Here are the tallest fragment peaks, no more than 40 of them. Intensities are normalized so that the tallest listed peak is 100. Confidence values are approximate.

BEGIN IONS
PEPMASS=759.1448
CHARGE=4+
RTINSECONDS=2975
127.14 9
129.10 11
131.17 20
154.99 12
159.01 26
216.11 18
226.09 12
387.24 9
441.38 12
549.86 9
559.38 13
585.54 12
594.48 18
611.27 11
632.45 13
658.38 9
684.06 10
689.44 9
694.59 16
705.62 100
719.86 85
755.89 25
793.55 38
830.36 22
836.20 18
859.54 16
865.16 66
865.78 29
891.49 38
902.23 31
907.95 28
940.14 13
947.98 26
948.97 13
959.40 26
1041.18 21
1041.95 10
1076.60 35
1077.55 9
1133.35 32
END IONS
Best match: SAGPQSQLLASVIAEKSRSPSTESQLM(+15.99)SK
Estimated probability: 0.90
Mods: oxidation on M27
Chemical formula: C126H217N37O47S
Theoretical neutral mass: 3032.5448 Da
Explained intensity: 50%
Cleavages seen: 12 of 28
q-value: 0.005
From protein: Beta-adducin (Add2, Q9QYB8)
Position in protein: 512-540
Observed mass: 3032.550 Da
Stretches of unproven order: S1-A2, S11-V12, A14-S17, R18-K29
Labelled peaks: 129.10 y1-H2O, 131.17 a2, 159.01 b2, 216.11 b3, 441.38 b5, 684.06 y12²⁺, 694.59 y19³⁺, 755.89 y21³⁺, 793.55 y22³⁺, 836.20 y23³⁺, 865.16 y24³⁺, 891.49 y16²⁺, 907.95 y25³⁺, 947.98 y17²⁺, 959.40 y27³⁺, 1041.18 y19²⁺, 1076.60 y20²⁺, 1133.35 y21²⁺

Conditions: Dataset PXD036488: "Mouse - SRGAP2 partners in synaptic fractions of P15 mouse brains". Derived from Mus musculus. The sample: strain: Swiss; material: brain synaptic membrane fraction; time: postnatal day 15; extract: co-immunoprecipitation, on-bead tryptic digest. Digest: trypsin. Measured on Orbitrap Fusion (HCD). Fragment tolerance: 0.5 m/z.